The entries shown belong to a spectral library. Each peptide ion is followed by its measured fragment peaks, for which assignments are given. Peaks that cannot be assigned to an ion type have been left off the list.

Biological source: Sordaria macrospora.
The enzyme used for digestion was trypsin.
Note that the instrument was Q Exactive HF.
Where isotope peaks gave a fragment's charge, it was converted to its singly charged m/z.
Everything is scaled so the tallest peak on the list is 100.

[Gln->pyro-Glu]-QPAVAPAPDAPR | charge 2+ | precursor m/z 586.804
(84.045,15) <a1> | (175.119,19) <y1> | (181.098,4) <a2> | (209.092,5) <b2> | (240.135,4) <internal-APA> | (242.150,4) <internal-AVA> | (252.134,13) <a3> | (272.172,4) <y2>
(343.207,27) <y3> | (351.203,93) <a4> | (379.199,48) <b4> | (555.293,12) <y5> | (626.322,4) <y6> | (723.380,100) <y7> | (794.420,27) <y8>
Reliability: near certain

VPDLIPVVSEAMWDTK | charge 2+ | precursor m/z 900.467
(129.102,8) <y1-H2O> | (130.087,2) <y1-NH3> | (147.113,6) <y1> | (159.092,5) <imm(W)> | (169.134,15) <a2> | (183.150,4) <internal-IP-CO> | (185.092,4) <internal-PD-CO> | (197.129,17) <b2>
(199.180,2) <internal-LI-CO> | (201.124,2) <internal-DL-CO> | (211.144,4) <internal-IP> | (213.087,48) <internal-PD> | (217.082,2) <internal-SE> | (227.176,4) <internal-LI> | (229.120,1) <internal-DL> | (248.161,11) <y2>
(288.118,2) <internal-SEA> | (294.145,1) <b3-H2O> | (296.199,8) <internal-PVV> | (312.156,43) <b3> | (326.172,100) <internal-PDL> | (342.203,1) <internal-DLI> | (363.188,2) <y3> | (397.245,41) <a4>
(425.241,61) <b4> | (439.257,41) <internal-PDLI> | (510.330,43) <a5> | (538.327,16) <b5> | (549.270,8) <y4> | (583.314,9) <internal-PVVSEA> | (680.308,9) <y5> | (751.346,7) <y6>
(967.413,6) <y8> | (1066.482,5) <y9> | (1262.608,83) <y11> | (1375.702,2) <y12>
Reliability: near certain

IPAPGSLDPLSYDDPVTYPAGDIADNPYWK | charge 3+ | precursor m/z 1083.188
(226.119,5) <internal-APG> | (282.184,4) <b3> | (301.113,3) <internal-ADN> | (333.193,31) <y2> | (341.145,30) <internal-PAGD> | (366.129,6) <internal-SYD> | (394.126,7) <internal-YDD> | (413.204,4) <internal-SLDP>
(447.203,4) <y7++> | (454.227,5) <internal-PAGDI> | (470.226,17) <internal-PGSLD> | (481.156,5) <internal-SYDD> | (496.255,4) <y3> | (593.310,33) <y4> | (636.359,4) <b7> | (707.349,27) <y5>
(751.400,49) <b8> | (822.375,7) <y6> | (893.412,17) <y7> | (961.532,30) <b10> | (1006.488,7) <y8> | (1030.562,7) <b11-H2O> | (1048.557,5) <b11> | (1178.542,20) <y10>
(1249.589,7) <y11> | (1326.644,6) <b13> | (1346.639,100) <y12> | (1441.695,25) <b14>
Reliability: near certain

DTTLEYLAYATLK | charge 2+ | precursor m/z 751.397
(129.102,21) <y1-H2O> | (130.087,16) <y1-NH3> | (136.076,44) <imm(Y)> | (147.113,38) <y1> | (187.145,77) <internal-TL-CO> | (189.087,17) <a2> | (197.130,20) <internal-TL-H2O> | (199.071,45) <b2-H2O>
(215.139,72) <internal-TL> | (217.082,9) <b2> | (243.134,96) <internal-LE> | (260.197,10) <y2> | (300.120,100) <b3-H2O> | (361.244,37) <y3> | (413.205,11) <b4-H2O> | (432.281,19) <y4>
(666.379,16) <y6> | (779.469,11) <y7> | (942.527,33) <y8> | (1071.571,19) <y9>
Reliability: very likely

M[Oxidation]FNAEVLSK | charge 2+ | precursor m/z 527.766
(84.045,24) <imm(E-H2O)> | (84.082,57) <imm(K-NH3)> | (86.097,100) <imm(L/I)> | (87.056,6) <imm(N)> | (102.055,11) <imm(E)> | (120.081,48) <imm(F)> | (129.103,51) <y1-H2O> | (130.087,26) <y1-NH3>
(147.113,43) <y1> | (186.088,8) <internal-NA> | (201.087,7) <internal-AE> | (201.124,26) <internal-LS> | (231.113,8) <b2-CH4SO> | (234.145,44) <y2> | (267.119,41) <a2> | (295.111,19) <b2>
(300.155,6) <internal-AEV> | (347.230,11) <y3> | (446.302,8) <y4> | (760.428,10) <y7>
Reliability: near certain

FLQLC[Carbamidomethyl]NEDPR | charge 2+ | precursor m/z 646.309
(101.072,27) <imm(Q)> | (120.081,42) <imm(F)> | (175.119,15) <y1> | (233.166,25) <a2> | (242.150,12) <internal-LQ> | (261.159,6) <b2> | (272.172,100) <y2> | (389.223,5) <b3>
(790.317,3) <y6> | (903.388,4) <y7>
Reliability: near certain